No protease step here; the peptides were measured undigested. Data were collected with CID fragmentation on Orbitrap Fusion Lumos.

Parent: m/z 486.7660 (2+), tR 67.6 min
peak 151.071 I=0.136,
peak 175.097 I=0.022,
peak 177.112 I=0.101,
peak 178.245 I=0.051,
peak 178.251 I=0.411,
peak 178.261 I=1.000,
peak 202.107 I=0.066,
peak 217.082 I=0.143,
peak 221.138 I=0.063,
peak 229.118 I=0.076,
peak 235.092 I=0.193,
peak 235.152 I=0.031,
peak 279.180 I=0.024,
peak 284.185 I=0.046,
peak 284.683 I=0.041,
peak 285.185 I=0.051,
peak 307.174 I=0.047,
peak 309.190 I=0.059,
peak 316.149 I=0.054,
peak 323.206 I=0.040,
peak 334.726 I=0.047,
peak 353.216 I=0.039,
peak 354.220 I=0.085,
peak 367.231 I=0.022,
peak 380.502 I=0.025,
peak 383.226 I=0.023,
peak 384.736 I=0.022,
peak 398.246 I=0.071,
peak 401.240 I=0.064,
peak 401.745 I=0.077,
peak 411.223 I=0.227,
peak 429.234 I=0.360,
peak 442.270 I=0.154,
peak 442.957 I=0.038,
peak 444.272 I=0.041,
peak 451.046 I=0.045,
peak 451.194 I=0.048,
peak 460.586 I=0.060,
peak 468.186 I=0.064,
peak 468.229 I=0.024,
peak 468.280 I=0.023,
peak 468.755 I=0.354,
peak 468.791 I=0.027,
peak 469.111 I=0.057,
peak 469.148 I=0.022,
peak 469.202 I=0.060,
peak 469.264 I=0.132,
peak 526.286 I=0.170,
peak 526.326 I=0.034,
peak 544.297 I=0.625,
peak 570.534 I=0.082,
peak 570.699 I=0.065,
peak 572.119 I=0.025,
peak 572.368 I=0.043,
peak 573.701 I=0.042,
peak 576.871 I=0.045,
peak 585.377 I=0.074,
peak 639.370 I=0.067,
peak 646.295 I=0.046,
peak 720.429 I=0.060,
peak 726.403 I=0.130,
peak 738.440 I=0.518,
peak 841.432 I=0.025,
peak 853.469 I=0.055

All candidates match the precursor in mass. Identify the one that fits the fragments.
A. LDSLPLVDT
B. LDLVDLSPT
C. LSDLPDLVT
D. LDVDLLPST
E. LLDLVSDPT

A, peptide LDSLPLVDT.

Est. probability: 99%
Peak labels:
217.082 y2-18
229.118 b2
235.092 y2
316.149 b3
401.240 a4
411.223 b4-18
429.234 b4
526.286 b5
544.297 y5
639.370 b6
720.429 b7-18
726.403 y7-18
738.440 b7
841.432 y8-18
853.469 b8